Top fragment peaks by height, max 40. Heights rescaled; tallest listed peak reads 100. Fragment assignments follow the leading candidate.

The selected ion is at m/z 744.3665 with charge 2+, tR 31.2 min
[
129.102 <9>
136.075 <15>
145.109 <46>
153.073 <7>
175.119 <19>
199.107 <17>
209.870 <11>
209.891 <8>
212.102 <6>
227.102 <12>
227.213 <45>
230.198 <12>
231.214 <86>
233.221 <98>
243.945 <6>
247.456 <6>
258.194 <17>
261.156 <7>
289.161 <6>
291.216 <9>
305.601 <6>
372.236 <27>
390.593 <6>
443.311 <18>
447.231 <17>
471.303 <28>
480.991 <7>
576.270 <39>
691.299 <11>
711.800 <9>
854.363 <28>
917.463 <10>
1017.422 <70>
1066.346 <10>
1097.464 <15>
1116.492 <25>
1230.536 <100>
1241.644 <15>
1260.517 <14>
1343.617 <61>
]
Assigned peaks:
1230.536: y11
1017.422: y9
145.109: cleaved tag
576.270: y6
471.303: b3
854.363: y8
372.236: b2
1116.492: y10
175.119: y1
443.311: a3
258.194: b1
447.231: y5
136.075: immonium Y
230.198: a1
691.299: y7
289.161: y3
Call: (itraq4)-INVYYN(deam)EASGGR (very strong)
Modified residues: an iTRAQ 4-plex tag on the N-terminus and deamidation on N6 | Precursor mass error: +0.7 ppm | Cleavages seen: 9 of 11 | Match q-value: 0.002 | Precursor neutral mass: 1486.718 Da | Order taken from the database: A8-S9

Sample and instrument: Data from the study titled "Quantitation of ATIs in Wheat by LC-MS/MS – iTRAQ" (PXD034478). Species in the dataset: Triticum aestivum and Triticum turgidum subsp. durum. Sample details: material: wholemeal flour (grain); extract: total extractable protein (50% 1-propanol, Tris-HCl, DTT), tryptic peptides; itraq mix: control cultivar (114, 116) and ATI-silenced line (115, 117). The proteins were cleaved with trypsin. Data were collected on Q Exactive HF.